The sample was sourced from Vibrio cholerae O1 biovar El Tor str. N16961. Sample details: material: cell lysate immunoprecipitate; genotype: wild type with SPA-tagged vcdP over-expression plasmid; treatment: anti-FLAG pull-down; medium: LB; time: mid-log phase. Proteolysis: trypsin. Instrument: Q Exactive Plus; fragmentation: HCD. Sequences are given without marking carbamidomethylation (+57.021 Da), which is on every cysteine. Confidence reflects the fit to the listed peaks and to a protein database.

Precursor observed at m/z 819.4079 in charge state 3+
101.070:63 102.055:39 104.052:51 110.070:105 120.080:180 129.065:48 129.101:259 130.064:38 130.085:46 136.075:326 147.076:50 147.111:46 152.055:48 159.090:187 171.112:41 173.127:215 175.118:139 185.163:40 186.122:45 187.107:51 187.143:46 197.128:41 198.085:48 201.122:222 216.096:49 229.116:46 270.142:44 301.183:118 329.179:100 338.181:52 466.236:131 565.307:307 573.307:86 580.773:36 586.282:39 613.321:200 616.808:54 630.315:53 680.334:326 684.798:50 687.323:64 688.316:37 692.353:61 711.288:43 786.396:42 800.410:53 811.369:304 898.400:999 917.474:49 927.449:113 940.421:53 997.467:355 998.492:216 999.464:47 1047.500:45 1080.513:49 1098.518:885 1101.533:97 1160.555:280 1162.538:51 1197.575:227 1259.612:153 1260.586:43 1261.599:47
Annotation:
101.070  imm Q
102.055  imm E
104.052  imm M
136.075  imm Y
171.112  int(GL)
173.127  int(VT-CO)
175.118  y1
187.107  int(VS)
198.085  b3-H2O
201.122  int(VT)
216.096  b3
301.183  a4
329.179  b4
338.181  y2
466.236  y3
565.307  y4
573.307  b6
580.773  b11^2
630.315  b12^2
680.334  y5
811.369  y6
898.400  y7
917.474  b9
997.467  y8
1080.513  y9-H2O
1098.518  y9
1160.555  b11
1197.575  y10
1259.612  b12
Top candidate: ASGLMLTKDENVVTVSMDVQYR
Posterior probability: 0.99
PTMs: none
Molecular formula: C104H174N28O36S2
Calculated mass: 2455.2087 Da
Explained intensity: 69%
Taxon: Vibrio cholerae
Order not shown by the fragments: A1-G3, M5-L6, T7-D9, E10-N11